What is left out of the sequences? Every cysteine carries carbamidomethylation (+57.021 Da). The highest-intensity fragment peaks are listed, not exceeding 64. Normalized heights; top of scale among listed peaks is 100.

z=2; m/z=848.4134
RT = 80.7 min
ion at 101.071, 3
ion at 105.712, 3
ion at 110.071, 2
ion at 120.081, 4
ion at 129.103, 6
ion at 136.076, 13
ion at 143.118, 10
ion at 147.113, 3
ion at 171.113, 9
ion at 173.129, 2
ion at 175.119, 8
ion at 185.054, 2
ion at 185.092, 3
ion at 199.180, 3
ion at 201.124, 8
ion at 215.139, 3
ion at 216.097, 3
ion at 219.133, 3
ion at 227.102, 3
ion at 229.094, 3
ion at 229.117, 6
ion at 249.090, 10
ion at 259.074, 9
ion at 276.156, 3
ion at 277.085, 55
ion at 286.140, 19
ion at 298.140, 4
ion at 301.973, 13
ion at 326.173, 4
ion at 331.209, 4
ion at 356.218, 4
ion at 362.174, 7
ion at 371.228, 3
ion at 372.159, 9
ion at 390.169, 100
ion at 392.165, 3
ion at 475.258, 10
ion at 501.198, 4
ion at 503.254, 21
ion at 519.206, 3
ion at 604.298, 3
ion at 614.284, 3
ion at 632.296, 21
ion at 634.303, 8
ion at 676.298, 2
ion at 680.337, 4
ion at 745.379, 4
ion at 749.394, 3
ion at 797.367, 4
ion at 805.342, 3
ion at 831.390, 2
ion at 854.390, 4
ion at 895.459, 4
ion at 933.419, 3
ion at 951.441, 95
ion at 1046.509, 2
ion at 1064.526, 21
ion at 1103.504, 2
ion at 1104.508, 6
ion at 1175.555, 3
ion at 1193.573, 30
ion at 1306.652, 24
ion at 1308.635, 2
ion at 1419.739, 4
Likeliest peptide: M[Oxidation]ELIELPGYTQEEK, probability 99%
Modifications: oxidation on M1; Elemental formula: C74H118N16O27S; Calculated monoisotopic mass: 1694.8073 Da; Matched intensity: 76%; Backbone bonds with an ion: 10 of 13; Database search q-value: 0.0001; Order not fixed by the main ion series: M1-E2, T10-E12
Peak labels: Imm-Q 101.071, y1-H2O 129.103, Imm-Y 136.076, y1 147.113, a2 249.090, b2-H2O 259.074, y2 276.156, b2 277.085, b3-CH4SO 326.173, int ELI 356.218, a3 362.174, b3-H2O 372.159, b3 390.169, a4 475.258, b4 503.254, a5 604.298, b5-H2O 614.284, b5 632.296, y5 634.303, int PGYTQE 676.298, b6 745.379, y6 797.367, y7 854.390, y8 951.441, y9-H2O 1046.509, y9 1064.526, y10-H2O 1175.555, y10 1193.573, y11 1306.652, y12 1419.739

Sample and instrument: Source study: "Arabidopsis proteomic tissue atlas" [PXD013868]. The sample under study is from Arabidopsis thaliana. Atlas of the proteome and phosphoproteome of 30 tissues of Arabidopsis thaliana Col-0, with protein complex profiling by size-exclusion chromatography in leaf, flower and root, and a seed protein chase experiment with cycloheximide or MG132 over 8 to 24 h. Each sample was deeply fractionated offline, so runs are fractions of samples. Recorded for this sample: strain: Columbia-0; genotype: wild type. The peptides come from proteins digested with trypsin. Run on Q Exactive HF, fragmented with HCD.